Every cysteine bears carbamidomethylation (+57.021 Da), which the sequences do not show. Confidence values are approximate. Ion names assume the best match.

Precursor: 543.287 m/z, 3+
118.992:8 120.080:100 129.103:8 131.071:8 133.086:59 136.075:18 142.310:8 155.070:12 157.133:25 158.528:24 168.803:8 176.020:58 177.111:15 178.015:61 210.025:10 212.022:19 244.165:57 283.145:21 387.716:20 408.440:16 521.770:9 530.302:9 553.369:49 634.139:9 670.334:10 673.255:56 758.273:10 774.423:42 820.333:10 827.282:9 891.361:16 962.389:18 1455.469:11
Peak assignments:
120.080,imm(F)
129.103,y1-H2O
136.075,imm(Y)
244.165,y2
553.369,y5
673.255,b5
891.361,b7
962.389,b8
Potential peptides:
- HYQDEFAAIPLVPK, probability 90%
Calculated monoisotopic mass: 1626.8406 Da; Share of listed intensity explained: 40%; Backbone bonds with an ion: 5 of 13; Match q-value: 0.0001; From protein: Cell division protein DedD (dedD, P09549); Position in protein: 33-46; Precursor neutral mass: 1626.839 Da; Stretches of unproven order: H1-E5, F6-A7, P10-V12, P13-K14

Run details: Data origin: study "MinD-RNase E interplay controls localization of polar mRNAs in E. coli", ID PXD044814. This sample is of Escherichia coli origin. Conditions of this sample: strain: chi1488 (minicell-producing); material: minicells (cell poles); extract: anti-GFP pull-down of MS2-GFP-bound RNA, on-bead tryptic digest. For digestion, trypsin was used. Analysis was carried out on Q Exactive Plus. These are deconvoluted peaks, so an ion of higher charge, the precursor included, can appear at its 1+ m/z.